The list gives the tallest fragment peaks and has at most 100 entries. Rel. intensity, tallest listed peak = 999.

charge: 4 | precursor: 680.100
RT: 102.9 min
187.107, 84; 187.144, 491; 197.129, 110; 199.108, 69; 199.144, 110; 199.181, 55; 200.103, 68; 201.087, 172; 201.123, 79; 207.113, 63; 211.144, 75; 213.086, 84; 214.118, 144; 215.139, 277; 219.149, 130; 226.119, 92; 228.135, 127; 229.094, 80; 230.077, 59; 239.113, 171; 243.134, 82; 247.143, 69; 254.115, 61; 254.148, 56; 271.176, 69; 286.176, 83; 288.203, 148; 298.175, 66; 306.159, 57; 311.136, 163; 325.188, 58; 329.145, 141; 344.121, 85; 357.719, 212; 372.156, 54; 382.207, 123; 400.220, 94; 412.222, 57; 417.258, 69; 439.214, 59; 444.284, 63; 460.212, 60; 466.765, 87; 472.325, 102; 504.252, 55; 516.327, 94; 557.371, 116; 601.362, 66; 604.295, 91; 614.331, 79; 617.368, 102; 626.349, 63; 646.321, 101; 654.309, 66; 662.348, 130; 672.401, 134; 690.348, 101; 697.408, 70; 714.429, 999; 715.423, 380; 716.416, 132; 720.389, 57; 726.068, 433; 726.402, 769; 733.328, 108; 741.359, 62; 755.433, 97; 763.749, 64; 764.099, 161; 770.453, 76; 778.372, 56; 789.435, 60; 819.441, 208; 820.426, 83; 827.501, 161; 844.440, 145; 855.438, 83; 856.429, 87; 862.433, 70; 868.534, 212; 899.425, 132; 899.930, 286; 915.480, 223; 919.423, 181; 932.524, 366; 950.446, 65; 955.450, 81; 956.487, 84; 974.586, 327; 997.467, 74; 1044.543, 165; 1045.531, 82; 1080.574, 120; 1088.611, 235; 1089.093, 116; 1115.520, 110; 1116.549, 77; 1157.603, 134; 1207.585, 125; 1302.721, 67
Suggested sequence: SVKDM(ox)INDPVWNNDVFLPTVGK(cam)R, probability 0.70; else anything else, probability 0.30
Measured neutral mass: 2716.371 Da
Ions assigned:
b2: 187.107
b3-NH3: 298.175
int. NDV: 329.145
int. NND: 344.121
y6^2+: 357.719
b4-H2O: 412.222
y3: 417.258
b8^2+: 460.212
int. KDM(ox)I: 504.252
y4: 516.327
y5: 617.368
b6-CH4SO: 626.349
b6: 690.348
y6-NH3: 697.408
y6: 714.429
y7: 827.501
y21^3+: 844.440
b8: 919.423
y8: 974.586
b10: 1115.520
y11: 1302.721

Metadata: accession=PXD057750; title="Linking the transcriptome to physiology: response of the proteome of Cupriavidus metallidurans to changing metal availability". The material is from Cupriavidus metallidurans CH34. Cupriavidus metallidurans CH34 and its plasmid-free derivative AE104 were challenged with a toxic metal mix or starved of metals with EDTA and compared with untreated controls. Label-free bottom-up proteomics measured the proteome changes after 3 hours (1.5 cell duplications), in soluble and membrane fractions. Experimental condition: medium: Tris-buffered mineral salt medium with sodium gluconate. Proteolysis was carried out with trypsin. Measured on Orbitrap Exploris 480 (HCD).